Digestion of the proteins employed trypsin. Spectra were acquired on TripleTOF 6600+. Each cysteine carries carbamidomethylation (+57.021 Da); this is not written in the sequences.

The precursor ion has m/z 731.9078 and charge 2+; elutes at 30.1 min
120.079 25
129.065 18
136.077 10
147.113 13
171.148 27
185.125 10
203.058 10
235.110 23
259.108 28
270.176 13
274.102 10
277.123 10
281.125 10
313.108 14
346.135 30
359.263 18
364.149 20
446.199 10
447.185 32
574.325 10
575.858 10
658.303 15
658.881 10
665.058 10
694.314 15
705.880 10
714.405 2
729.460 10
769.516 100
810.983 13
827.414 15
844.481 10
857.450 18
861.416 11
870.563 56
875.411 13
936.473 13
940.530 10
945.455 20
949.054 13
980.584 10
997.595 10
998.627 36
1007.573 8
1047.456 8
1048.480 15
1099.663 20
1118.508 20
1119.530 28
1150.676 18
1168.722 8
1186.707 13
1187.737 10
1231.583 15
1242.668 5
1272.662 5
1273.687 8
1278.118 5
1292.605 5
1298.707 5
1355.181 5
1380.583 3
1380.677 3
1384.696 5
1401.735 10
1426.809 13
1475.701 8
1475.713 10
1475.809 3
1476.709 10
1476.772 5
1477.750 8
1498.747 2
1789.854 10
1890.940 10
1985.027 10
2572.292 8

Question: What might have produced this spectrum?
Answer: (+42.01)-SFSTQTPTIVVLK
Estimated confidence: 0.99

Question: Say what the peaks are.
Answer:
- 147.113: y1
- 359.263: y3
- 769.516: y7
- 870.563: y8
- 998.627: y9
- 1099.663: y10
- 1186.707: y11
- 277.123: b2
- 364.149: b3
- 694.314: b6
- 658.881: y12-NH3^2+
- 259.108: b2-H2O
- 346.135: b3-H2O
- 447.185: b4-H2O
- 1298.707: b12-H2O
- 120.079: F immonium

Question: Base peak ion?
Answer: That's y7 at m/z 769.516, in other words the last 7 residues (PTIVVLK), charge 1+.

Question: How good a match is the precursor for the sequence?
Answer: Theoretical m/z 731.9112; mass error -4.7 ppm.

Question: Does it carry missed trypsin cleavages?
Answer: Zero missed sites.